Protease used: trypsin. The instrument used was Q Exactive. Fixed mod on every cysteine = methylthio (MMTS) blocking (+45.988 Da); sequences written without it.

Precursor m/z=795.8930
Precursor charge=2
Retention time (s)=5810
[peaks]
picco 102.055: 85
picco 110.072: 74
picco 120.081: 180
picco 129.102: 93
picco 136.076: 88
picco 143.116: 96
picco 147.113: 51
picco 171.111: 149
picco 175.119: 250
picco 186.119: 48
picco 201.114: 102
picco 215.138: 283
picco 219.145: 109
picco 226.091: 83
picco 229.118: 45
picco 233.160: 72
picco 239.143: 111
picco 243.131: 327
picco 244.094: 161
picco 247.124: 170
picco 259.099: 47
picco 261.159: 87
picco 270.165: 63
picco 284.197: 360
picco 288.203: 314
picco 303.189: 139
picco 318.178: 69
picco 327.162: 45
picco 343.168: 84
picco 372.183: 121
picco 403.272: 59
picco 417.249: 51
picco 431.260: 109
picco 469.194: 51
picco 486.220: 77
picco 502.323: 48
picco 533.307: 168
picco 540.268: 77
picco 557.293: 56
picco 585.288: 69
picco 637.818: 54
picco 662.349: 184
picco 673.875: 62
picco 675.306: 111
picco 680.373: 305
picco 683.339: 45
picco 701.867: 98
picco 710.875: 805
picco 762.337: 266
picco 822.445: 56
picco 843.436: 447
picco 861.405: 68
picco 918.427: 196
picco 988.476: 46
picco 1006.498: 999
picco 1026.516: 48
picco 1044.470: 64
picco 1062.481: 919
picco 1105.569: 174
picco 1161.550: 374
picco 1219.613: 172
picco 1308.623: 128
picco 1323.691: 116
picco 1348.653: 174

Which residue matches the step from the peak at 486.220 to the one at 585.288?
Difference 99.068, in line with valine (V) (residue mass 99.068).

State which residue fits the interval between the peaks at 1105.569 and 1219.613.
For a gap of 114.044, the match is asparagine (N), with residue mass 114.043.

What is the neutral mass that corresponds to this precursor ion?
It comes to 1589.771 Da, via (m/z − 1.00728) × 2.

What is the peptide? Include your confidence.
LEENVYYFGTTVR - confident

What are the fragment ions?
175.119: y1 | 533.307: y5 | 680.373: y6 | 843.436: y7 | 1006.498: y8 | 1105.569: y9 | 1219.613: y10 | 1348.653: y11 | 243.131: b2 | 486.220: b4 | 585.288: b5 | 469.194: b4-17 | 215.138: a2 | 557.293: a5 | 102.055: imm(E) | 120.081: imm(F) | 136.076: imm(Y)

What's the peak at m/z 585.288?
The ion b5 accounts for m/z 585.288: the first 5 residues (LEENV), charge 1+.